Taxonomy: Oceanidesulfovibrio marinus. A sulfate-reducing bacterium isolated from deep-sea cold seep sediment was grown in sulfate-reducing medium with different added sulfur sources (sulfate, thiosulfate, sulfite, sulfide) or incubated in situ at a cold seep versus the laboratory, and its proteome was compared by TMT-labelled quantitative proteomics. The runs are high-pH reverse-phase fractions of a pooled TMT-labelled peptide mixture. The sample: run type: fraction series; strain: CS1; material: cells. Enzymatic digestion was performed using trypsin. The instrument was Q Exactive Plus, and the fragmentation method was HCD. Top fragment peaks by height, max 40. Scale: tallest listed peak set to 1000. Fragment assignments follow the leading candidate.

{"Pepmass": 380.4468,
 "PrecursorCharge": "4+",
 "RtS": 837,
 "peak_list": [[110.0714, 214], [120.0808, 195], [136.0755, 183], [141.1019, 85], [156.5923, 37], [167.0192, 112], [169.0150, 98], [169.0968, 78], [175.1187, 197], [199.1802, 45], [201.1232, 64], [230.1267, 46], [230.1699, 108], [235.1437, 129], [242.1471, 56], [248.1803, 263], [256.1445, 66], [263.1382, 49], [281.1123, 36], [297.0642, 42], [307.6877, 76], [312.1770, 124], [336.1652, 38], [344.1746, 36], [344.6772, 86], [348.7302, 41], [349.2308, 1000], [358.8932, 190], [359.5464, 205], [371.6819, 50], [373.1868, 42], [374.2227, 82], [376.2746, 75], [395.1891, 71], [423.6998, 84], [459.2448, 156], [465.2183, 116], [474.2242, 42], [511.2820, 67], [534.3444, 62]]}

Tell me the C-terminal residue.
R, arginine.

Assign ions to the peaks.
175.12	y1 +R
312.18	y2 +H
156.59	y2++
459.24	y3 +F
230.13	y3++
374.22	b2 +[TMT6plex]-SG
511.28	b3 +H
256.14	b3++
395.19	b5++ +YD
423.70	b6++ +G
474.22	b7++ +T
465.22	b7-H2O++
110.07	imm(H)
120.08	imm(F)
136.08	imm(Y)
230.17	whole tag

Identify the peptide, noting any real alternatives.
[TMT6plex]-SGHYDGTIFHR [0.99]

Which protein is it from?
Peptidyl-prolyl cis-trans isomerase (DQK91_13700, A0A6P1ZFC3), residues 33 to 43.

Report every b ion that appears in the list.
b2, b3, b5, b6 and b7.

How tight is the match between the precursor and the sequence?
Using the theoretical m/z of 380.4467, one obtains an error of +0.2 ppm.